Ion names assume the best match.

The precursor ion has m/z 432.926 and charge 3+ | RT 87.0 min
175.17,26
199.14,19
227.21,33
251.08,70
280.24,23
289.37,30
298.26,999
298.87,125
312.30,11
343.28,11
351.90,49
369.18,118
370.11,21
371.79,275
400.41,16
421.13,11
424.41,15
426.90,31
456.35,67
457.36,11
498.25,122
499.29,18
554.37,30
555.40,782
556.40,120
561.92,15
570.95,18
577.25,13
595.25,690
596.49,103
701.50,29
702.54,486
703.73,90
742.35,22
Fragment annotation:
y5²⁺	298.26
b3	555.40
y5	595.25
b4	702.54
y6²⁺	371.79
y4	498.25
b3 M+1	556.40
y3	369.18
b4 M+1	703.73
b2	456.35
b4²⁺	351.90
p-H2O³⁺	426.90
y5-H2O²⁺	289.37
y1	175.17
y6	742.35
y3 M+1	370.11
y4 M+1	499.29
b2 M+1	457.36
b1	343.28
What it could be:
1. (tmt)-LLVFPEGHR | 0.99
Calculated mass: 1295.7553 Da | Precursor neutral mass: 1295.756 Da | Residues the ladder does not order: G7-H8

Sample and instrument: The sample comes from Paratrimastix pyriformis. Sample details: material: cells; tmt channels: differential centrifugation subcellular fractions (LOPIT). Protease used: trypsin. The spectra come from Orbitrap Fusion, and fragmentation was by CID. Fragments were measured at unit resolution, so match them within 0.5 m/z.